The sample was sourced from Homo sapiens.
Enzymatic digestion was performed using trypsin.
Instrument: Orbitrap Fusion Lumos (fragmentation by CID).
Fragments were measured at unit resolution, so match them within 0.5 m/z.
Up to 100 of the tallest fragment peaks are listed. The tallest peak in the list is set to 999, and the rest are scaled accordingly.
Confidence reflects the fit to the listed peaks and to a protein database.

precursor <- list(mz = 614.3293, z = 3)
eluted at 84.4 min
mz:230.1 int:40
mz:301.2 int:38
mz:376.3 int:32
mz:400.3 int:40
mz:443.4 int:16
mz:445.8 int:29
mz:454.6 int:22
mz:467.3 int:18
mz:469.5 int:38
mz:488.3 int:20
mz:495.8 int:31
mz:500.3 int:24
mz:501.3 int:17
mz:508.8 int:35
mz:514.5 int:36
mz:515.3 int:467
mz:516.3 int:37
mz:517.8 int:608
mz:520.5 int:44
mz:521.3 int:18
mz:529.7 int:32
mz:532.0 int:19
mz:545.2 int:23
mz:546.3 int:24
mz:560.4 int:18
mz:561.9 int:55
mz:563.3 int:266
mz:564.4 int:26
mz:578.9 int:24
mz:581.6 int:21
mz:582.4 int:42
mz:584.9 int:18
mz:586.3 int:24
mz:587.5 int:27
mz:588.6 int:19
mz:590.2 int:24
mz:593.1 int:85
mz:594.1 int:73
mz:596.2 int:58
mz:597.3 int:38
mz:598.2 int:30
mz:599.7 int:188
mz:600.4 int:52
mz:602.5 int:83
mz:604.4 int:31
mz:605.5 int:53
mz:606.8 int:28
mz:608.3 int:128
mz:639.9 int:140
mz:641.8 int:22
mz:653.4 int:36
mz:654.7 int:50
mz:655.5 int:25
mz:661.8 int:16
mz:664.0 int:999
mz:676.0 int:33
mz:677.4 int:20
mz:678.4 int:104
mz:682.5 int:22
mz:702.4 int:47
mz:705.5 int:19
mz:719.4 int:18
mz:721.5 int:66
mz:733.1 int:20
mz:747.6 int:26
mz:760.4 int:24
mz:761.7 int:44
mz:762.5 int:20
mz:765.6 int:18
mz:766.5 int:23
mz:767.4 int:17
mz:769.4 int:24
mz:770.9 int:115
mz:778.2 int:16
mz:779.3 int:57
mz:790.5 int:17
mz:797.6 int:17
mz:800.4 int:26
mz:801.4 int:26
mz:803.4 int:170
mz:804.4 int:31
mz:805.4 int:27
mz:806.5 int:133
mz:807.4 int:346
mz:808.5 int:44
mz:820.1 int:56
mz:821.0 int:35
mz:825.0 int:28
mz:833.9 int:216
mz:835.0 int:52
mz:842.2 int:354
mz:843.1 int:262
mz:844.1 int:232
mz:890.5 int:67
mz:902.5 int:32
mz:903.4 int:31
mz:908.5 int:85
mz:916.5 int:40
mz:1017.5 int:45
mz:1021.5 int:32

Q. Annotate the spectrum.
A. 563.3 -> y_5+, 517.8 -> y_9++, 664.0 -> y_11++ +YE, 770.9 -> y_13++ +VD, 301.2 -> b_1+ +(tmt)-A, 400.3 -> b_2+ +V, 515.3 -> b_3+ +D, 678.4 -> b_4+ +Y, 807.4 -> b_5+ +E, 908.5 -> b_6+ +T, 1021.5 -> b_7+ +L, 639.9 -> b_9++ +TR, 833.9 -> b_13++, 546.3 -> y_5-NH3+, 803.4 -> y_7-NH3+, 890.5 -> b_6-H2O+, 608.3 -> p-H2O+++, 516.3 -> b_3+ M+1, 564.4 -> y_5+ M+1, 804.4 -> y_7-NH3+ M+1, 808.5 -> b_5+ M+1

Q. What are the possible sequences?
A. (tmt)-AVDYETLTRPFSGR (99%)

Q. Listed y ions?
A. y5, y9, y11 and y13.